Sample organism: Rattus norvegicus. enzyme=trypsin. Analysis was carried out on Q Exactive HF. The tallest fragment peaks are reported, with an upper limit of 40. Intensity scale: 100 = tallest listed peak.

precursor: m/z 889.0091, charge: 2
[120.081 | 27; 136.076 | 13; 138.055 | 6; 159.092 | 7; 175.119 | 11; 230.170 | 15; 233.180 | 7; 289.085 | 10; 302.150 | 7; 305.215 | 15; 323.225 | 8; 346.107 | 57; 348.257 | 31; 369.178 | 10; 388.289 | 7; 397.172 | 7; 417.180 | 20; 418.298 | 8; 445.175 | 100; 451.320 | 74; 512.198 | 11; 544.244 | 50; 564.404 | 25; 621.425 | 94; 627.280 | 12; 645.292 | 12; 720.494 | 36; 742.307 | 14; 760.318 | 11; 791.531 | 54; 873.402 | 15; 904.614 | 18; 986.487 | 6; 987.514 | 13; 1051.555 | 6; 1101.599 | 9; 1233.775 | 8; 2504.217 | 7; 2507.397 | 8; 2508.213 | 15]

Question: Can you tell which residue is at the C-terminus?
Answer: K, lysine.

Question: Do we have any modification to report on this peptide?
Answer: Yes. The peptide carries the following: acetylation on the N-terminus and a TMTpro tag on K14.

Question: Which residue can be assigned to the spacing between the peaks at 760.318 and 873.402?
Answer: They sit 113.084 apart, and that matches leucine or isoleucine (L/I) (residue mass 113.084).

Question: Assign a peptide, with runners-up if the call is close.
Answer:
1) (+42.01)-MDGVVTDLIAVGLK(+304.21), very strong

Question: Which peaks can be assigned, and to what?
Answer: 289.085 -> b2, 305.215 -> cleaved tag, 346.107 -> b3, 417.180 -> a4, 445.175 -> b4, 451.320 -> y1, 544.244 -> b5, 564.404 -> y2, 621.425 -> y3, 627.280 -> b6-H2O, 645.292 -> b6, 720.494 -> y4, 742.307 -> b7-H2O, 760.318 -> b7, 791.531 -> y5, 873.402 -> b8, 904.614 -> y6, 986.487 -> b9, 1233.775 -> y9

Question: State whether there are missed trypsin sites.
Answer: None were missed.

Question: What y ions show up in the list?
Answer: y1, y2, y3, y4, y5, y6 and y9.